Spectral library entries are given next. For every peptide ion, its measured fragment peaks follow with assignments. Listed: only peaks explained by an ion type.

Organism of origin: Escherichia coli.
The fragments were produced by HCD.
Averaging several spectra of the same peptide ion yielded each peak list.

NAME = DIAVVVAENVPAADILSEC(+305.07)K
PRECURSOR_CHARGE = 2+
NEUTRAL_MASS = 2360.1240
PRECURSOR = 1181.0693
	1351.592 100.0 <y10>
	399.225 76.2 <b4>
	498.293 59.8 <b5>
	1764.783 31.3 <y14>
	229.119 25.2 <b2>
	1564.704 22.2 <y12>
	597.362 20.1 <b6>
	1863.853 18.3 <y15>
	1693.738 18.3 <y13>
	668.399 15.7 <b7>
	1333.580 15.1 <y10-H2O>
	1765.764 14.2 <y14 iso1>
	1450.667 12.1 <y11>
	797.439 11.8 <b8>
	371.230 9.9 <a4>
	771.268 9.8 <y4>
	911.486 9.0 <b9>
	1962.922 8.7 <y16>
	201.124 8.5 <a2>
	997.438 8.2 <y6>
	1694.763 7.6 <y13 iso1>
	468.247 6.9 <int(PAADI)>
	884.354 6.6 <y5>
	355.162 6.4 <int(PAAD)>
	1183.509 6.3 <y8>
	581.331 6.0 <int(PAADIL)>
Probability correct: 99%

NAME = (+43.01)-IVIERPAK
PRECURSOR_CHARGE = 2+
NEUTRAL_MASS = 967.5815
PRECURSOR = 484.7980
	129.103 100.0 <a1>
	157.098 85.4 <b1>
	713.432 65.3 <y6>
	86.097 63.1 <L/I immonium>
	812.501 34.8 <y7>
	72.082 32.7 <V immonium>
	600.348 32.5 <y5>
	185.165 30.2 <int(VI-CO)>
	256.166 25.0 <b2>
	70.066 20.5 <P immonium>
	357.220 13.5 <y6++>
	213.161 12.9 <int(VI)>
	406.754 10.9 <y7++>
	147.113 10.6 <y1>
	84.082 10.4 <K-NH3 immonium>
	471.306 10.0 <y4>
	215.140 7.3 <int(IE-CO)>
	130.087 7.2 <y1-NH3>
	399.237 6.2 <int(IER)>
	315.204 6.0 <y3>
	476.287 5.7 <p-NH3++>
	257.166 3.6 <b2 iso1>
	582.336 3.5 <y5-H2O>
	84.045 3.4 <E-H2O immonium>
	243.134 3.2 <int(IE)>
	696.412 3.0 <y6-NH3>
	228.171 2.7 <a2>
	498.306 2.7 <int(VIER)>
	286.151 2.1 <int(ER)>
	695.422 2.0 <y6-H2O>
	583.326 2.0 <y5-NH3>
	654.393 2.0 <b5>
	822.489 1.8 <b7>
	102.056 1.7 <E immonium>
	795.478 1.7 <y7-NH3>
Probability correct: 99%